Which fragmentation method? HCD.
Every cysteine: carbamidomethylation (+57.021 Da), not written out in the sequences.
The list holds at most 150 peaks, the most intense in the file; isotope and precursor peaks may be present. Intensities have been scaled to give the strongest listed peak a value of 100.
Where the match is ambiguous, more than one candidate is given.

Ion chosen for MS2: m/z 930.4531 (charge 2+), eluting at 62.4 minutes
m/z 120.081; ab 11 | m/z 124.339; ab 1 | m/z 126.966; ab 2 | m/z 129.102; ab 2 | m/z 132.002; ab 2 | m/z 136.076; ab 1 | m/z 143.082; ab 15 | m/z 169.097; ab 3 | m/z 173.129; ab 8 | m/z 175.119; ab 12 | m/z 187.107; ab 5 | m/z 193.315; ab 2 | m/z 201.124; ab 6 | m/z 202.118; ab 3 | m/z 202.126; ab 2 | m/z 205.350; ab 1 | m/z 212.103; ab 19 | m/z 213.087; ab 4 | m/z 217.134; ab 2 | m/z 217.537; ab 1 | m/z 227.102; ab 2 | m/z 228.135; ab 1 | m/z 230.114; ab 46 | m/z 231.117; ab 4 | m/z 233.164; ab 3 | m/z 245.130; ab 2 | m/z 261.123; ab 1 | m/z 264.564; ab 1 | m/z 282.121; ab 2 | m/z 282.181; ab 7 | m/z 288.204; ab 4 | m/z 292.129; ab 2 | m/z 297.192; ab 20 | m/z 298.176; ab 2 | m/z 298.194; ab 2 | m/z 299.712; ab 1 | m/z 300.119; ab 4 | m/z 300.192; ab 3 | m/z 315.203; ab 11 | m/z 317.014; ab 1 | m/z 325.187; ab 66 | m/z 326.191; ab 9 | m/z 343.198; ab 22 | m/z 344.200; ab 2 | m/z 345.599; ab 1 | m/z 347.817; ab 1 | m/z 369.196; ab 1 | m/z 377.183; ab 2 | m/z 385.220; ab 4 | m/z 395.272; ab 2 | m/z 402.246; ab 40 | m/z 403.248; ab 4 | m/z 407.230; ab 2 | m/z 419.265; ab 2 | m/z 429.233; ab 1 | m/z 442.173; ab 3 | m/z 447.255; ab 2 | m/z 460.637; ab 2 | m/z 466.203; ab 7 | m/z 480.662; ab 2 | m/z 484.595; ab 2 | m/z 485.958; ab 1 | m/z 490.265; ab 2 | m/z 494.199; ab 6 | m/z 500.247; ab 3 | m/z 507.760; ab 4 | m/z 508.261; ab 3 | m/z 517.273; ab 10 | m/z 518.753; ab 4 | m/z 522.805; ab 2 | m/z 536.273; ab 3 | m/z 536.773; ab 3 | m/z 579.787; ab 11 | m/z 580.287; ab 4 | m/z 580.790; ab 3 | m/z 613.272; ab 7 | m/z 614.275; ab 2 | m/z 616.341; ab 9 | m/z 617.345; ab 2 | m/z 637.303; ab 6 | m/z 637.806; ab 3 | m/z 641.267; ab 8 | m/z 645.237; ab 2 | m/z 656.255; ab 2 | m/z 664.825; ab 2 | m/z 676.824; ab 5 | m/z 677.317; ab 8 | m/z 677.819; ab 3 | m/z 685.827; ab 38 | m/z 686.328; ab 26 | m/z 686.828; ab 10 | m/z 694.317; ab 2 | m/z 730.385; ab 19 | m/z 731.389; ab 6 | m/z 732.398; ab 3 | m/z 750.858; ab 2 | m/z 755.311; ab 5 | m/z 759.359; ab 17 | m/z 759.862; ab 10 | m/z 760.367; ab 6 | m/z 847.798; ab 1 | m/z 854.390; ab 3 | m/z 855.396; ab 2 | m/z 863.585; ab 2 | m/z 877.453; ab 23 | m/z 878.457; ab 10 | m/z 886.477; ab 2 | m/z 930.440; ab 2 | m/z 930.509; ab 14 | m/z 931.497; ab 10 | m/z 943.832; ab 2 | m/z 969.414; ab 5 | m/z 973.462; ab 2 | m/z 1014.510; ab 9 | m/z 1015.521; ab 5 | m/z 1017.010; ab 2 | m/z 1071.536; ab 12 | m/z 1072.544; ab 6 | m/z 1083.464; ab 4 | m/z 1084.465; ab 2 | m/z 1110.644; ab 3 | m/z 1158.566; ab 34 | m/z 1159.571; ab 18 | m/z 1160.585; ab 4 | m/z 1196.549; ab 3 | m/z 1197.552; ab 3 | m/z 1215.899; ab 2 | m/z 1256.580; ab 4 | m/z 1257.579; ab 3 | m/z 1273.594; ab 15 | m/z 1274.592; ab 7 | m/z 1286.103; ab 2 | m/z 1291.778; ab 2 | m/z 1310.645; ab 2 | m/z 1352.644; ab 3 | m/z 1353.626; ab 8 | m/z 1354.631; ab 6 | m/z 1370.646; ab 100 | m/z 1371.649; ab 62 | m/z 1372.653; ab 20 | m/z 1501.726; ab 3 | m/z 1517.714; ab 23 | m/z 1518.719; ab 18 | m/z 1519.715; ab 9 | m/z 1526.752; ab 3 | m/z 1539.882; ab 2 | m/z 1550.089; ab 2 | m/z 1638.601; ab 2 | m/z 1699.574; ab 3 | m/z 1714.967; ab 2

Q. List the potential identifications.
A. [+43.0058]-VSIFPDSGHFNVDNIR [firm]

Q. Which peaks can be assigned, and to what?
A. 120.081 = immonium F; 143.082 = b1; 173.129 = SI-CO internal; 175.119 = y1; 201.124 = SI internal; 202.118 = a2; 202.126 = SI internal isotope; 212.103 = b2-H2O; 213.087 = PD internal; 217.134 = FP-CO internal; 228.135 = NI internal; 230.114 = b2; 231.117 = b2 isotope; 245.130 = FP internal; 282.121 = SGH internal; 288.204 = y2; 300.119 = PDS internal; 315.203 = a3; 325.187 = b3-H2O; 326.191 = b3-H2O isotope; 343.198 = b3; 344.200 = b3 isotope; 385.220 = y3-NH3; 402.246 = y3; 403.248 = y3 isotope; 490.265 = b4; 494.199 = PDSGH internal; 500.247 = y4-NH3; 507.760 = y8++; 508.261 = y8++ isotope; 517.273 = y4; 536.273 = y9++; 536.773 = y9++ isotope; 579.787 = y10++; 580.287 = y10++ isotope; 580.790 = y10++ 2nd isotope; 616.341 = y5; 617.345 = y5 isotope; 637.303 = y11++; 637.806 = y11++ isotope; 641.267 = PDSGHF internal; 676.824 = y12-H2O++; 677.317 = y12-NH3++; 677.819 = y12-NH3++ isotope; 685.827 = y12++; 686.328 = y12++ isotope; 686.828 = y12++ 2nd isotope; 730.385 = y6; 731.389 = y6 isotope; 732.398 = y6 2nd isotope; 759.359 = y13++; 759.862 = y13++ isotope; 760.367 = y13++ 2nd isotope; 877.453 = y7; 878.457 = y7 isotope; 1014.510 = y8; 1015.521 = y8 isotope; 1071.536 = y9; 1072.544 = y9 isotope; 1158.566 = y10; 1159.571 = y10 isotope; 1273.594 = y11; 1274.592 = y11 isotope; 1352.644 = y12-H2O; 1353.626 = y12-NH3; 1354.631 = y12-NH3 isotope; 1370.646 = y12; 1371.649 = y12 isotope; 1372.653 = y12 2nd isotope; 1517.714 = y13; 1518.719 = y13 isotope; 1519.715 = y13 2nd isotope

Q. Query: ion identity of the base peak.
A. The annotation at m/z 1370.646 is y12, which stands for the last 12 residues (PDSGHFNVDNIR), charge 1+.